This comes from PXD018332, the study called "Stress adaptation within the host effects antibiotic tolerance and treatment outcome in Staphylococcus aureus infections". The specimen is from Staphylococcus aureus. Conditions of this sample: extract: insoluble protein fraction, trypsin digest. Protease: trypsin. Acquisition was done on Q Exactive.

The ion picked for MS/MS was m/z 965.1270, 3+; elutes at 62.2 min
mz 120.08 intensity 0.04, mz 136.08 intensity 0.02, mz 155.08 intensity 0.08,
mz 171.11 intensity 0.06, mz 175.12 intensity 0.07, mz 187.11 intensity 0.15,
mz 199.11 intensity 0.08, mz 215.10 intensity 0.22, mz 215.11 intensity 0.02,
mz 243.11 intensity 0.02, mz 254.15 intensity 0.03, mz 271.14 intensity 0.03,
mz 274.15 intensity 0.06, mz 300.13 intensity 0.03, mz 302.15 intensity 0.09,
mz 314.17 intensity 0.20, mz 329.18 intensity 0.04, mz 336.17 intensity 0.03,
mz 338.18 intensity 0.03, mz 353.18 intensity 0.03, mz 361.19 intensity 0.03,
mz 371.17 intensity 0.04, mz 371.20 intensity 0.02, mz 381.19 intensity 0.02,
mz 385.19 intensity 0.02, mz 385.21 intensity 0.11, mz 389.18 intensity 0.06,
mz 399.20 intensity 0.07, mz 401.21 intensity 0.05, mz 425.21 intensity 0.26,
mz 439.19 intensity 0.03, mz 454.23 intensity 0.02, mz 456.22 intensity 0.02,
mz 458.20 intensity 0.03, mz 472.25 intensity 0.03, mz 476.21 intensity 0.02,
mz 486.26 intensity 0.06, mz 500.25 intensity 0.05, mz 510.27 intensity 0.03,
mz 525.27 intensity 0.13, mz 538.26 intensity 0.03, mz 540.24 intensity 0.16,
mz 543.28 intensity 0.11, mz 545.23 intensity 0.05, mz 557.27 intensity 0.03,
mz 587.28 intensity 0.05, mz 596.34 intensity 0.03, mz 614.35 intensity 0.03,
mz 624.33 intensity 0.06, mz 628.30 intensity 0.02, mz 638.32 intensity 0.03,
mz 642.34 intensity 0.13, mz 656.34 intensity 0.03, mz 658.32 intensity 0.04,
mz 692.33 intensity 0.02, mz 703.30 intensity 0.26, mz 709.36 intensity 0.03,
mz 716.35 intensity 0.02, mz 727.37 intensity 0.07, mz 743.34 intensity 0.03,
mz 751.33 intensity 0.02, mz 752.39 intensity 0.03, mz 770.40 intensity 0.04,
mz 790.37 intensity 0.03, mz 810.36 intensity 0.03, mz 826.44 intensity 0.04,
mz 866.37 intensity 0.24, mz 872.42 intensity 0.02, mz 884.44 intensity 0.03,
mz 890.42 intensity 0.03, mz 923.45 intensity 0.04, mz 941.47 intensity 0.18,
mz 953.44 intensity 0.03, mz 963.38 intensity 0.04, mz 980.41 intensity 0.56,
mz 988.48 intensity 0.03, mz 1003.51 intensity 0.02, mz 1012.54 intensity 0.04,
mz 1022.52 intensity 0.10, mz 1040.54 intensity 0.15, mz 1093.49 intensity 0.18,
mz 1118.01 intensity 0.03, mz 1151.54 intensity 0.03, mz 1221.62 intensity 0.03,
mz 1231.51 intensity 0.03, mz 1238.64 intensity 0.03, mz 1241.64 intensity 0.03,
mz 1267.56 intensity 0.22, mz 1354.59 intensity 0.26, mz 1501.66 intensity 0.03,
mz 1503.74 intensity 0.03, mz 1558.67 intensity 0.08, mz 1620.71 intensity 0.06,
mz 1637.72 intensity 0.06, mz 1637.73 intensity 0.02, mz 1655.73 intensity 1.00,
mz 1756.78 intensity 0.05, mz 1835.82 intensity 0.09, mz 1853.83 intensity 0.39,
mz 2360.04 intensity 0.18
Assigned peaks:
175.12: y1
338.18: y2
425.21: y3
540.24: y4
703.30: y5
866.37: y6
980.41: y7
1093.49: y8
1267.56: y10
1354.59: y11
1501.66: y12
751.33: y12(2+)
1558.67: y13
1655.73: y14
1756.78: y15
1853.83: y16
215.10: b2
314.17: b3
385.21: b4
486.26: b5
543.28: b6
642.34: b7
770.40: b8
884.44: b9
941.47: b10
1040.54: b11
1238.64: b13
963.38: y7-NH3
1637.72: y14-H2O
1835.82: y16-H2O
525.27: b6-H2O
624.33: b7-H2O
752.39: b8-H2O
923.45: b10-H2O
1022.52: b11-H2O
187.11: a2
614.35: a7
1012.54: a11
155.08: int(PG)
199.11: int(PT)
215.11: int(QN-CO)
243.11: int(QN)
254.15: int(GVP)
271.14: int(NGV)
300.13: int(QNG)
302.15: int(PGF)
329.18: int(VATG)
353.18: int(PTPG)
389.18: int(PGFS)
399.20: int(GVQN)
476.21: int(PGFSS)
500.25: int(PTPGF)
587.28: int(PTPGFS)
120.08: imm. F
136.08: imm. Y
Best match: DVVATGVQNGVPTPGFSSSINYYDSYR
Confidence: very high
Mods: none | Chemical formula: C128H189N33O44 | Monoisotopic mass: 2892.3566 Da | Protein match: 6-phosphogluconate dehydrogenase, decarboxylating (gnd, Q931R3) | Protein positions: 405-431 | Observed mass: 2892.359 Da | Order not fixed by the main ion series: D1-V2
Another precursor seems to contribute: LGEQFDSLLPDSEVPER, 2+, precursor 965.97. Ions: b2 171.11, y3 401.21, y6 716.35, b8 890.42, b9 1003.51, y11 1241.64, y13 1503.74